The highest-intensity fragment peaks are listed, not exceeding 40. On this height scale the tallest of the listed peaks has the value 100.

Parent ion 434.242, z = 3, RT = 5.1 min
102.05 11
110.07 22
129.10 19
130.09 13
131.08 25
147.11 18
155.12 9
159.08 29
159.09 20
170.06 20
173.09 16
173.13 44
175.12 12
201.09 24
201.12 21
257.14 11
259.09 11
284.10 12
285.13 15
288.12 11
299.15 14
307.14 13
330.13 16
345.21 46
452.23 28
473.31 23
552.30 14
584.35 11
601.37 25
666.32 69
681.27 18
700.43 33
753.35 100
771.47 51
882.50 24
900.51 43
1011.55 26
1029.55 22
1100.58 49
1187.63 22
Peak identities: y1 = 147.11 | y3 = 345.21 | y4 = 473.31 | y5 = 601.37 | y6 = 700.43 | y7 = 771.47 | y8 = 900.51 | y9 = 1029.55 | y11 = 1187.63 | b2 = 201.12 | y1-H2O = 129.10 | y1-NH3 = 130.09 | y8-H2O = 882.50 | y9-H2O = 1011.55 | a2 = 173.13 | int SA-CO = 131.08 | int SA = 159.08 | int AE-CO = 173.09 | int AE = 201.09 | int EE = 259.09 | int SAE = 288.12 | int AEE = 330.13 | imm E = 102.05
Proposed peptide: LSAEEAVQKPTK (prob. 0.99)
Theoretical neutral mass: 1299.7034 Da; Share of listed intensity explained: 57%; Cleavages seen: 10 of 11; Measured neutral mass: 1299.704 Da; Stretches of unproven order: P10-T11

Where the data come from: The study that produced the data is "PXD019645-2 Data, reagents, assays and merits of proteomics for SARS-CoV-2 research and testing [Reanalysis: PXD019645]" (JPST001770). The proteins were cleaved with trypsin. The experiment used Orbitrap Fusion Lumos as its mass spectrometer.